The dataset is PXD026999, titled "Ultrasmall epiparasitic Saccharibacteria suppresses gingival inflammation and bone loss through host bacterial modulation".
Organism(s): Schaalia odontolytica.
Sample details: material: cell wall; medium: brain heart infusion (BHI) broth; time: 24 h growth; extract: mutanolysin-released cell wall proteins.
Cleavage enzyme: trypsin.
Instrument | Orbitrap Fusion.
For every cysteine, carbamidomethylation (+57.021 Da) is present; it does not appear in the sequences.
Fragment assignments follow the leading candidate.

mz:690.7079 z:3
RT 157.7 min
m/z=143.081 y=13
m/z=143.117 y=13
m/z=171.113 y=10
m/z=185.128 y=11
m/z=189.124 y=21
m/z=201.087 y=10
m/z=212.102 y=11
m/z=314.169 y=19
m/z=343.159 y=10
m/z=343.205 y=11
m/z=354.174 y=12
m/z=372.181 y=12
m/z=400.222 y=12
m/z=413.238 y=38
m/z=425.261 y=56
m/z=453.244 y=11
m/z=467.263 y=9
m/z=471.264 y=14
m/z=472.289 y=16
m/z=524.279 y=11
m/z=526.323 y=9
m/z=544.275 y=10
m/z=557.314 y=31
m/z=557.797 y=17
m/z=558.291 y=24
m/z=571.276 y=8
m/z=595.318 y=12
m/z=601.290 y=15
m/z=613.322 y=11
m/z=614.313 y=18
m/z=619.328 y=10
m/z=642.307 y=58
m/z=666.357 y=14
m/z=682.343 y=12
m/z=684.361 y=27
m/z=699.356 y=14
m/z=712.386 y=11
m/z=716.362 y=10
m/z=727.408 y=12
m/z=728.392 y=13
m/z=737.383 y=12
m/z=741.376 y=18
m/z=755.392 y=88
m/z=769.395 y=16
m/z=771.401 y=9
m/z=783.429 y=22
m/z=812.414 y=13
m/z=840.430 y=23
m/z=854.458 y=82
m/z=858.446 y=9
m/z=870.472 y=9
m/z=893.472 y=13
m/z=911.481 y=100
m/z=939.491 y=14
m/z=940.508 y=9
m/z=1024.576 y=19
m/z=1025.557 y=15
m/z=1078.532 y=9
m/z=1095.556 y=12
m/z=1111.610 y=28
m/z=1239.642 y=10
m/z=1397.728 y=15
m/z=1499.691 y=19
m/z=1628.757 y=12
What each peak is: 143.08 -> b2 | 171.11 -> y2-H2O | 189.12 -> y2 | 343.16 -> b4 | 413.24 -> int(EGLL) | 614.31 -> a7 | 642.31 -> b7 | 737.38 -> b8-H2O | 755.39 -> b8 | 854.46 -> b9 | 893.47 -> b10-H2O | 911.48 -> b10 | 1024.58 -> b11 | 1111.61 -> b12 | 1397.73 -> b16
Matches:
- AAAEEGLLVGISSGAALAGTAAVA, 0.90
PTMs: none
Elemental formula: C89H152N24O32
Calculated mass: 2069.1004 Da
Mass error: +0.7 ppm
Backbone bonds with an ion: 10 of 23
Peptide ends: one end was not made by the enzyme
Order not shown by the fragments: A3-E4, E5-L7, S13-A16, L17-A22, V23-A24